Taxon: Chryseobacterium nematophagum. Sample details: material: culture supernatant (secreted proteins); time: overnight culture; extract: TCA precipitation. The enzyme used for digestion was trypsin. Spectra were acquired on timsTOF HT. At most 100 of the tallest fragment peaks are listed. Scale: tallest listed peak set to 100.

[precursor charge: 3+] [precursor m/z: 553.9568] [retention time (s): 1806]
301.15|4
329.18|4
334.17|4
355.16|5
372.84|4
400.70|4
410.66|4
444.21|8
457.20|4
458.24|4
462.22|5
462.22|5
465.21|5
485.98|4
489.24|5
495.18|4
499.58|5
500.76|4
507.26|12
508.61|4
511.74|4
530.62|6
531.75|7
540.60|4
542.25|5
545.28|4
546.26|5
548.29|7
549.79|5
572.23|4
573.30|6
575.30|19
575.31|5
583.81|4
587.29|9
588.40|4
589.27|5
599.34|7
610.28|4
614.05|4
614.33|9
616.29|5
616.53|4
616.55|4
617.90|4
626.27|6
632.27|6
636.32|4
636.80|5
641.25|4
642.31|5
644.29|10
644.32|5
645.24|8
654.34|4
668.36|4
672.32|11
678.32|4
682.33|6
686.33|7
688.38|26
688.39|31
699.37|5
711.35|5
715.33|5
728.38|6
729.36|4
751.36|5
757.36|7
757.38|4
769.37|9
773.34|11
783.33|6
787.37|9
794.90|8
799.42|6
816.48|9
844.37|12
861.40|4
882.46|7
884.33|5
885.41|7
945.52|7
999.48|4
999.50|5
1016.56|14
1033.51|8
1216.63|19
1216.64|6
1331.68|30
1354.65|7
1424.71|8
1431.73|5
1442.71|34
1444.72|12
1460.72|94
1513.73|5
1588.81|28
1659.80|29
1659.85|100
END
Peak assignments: 462.22 = y4+ | 575.30 = y5+ | 688.39 = y6+ | 816.48 = y7+ | 945.52 = y8+ | 1016.56 = y9+ | 573.30 = y10++ | 1216.64 = y11+ | 1331.68 = y12+ | 1460.72 = y13+ | 1588.81 = y14+ | 794.90 = y14++ | 329.18 = b3+ | 444.21 = b4+ | 644.29 = b6+ | 715.33 = b7+ | 844.37 = b8+ | 1442.71 = b13+ | 1513.73 = b14+ | 757.38 = b14++ | 626.27 = b6-H2O+ | 1424.71 = b13-H2O+ | 1659.85 = prec+
Rank 1: AKEDAEAEKLIEDAK
Chance of being right: 99%
Modifications: none
Formula: C70H118N18O28
Theoretical neutral mass: 1658.8363 Da
Mass error: +7.4 ppm
Protein match: 3-methyl-2-oxobutanoate hydroxymethyltransferase (panB, A0A3M7TED0)
Residues: 162-176
Protein's organism: Chryseobacterium nematophagum
Observed mass: 1658.849 Da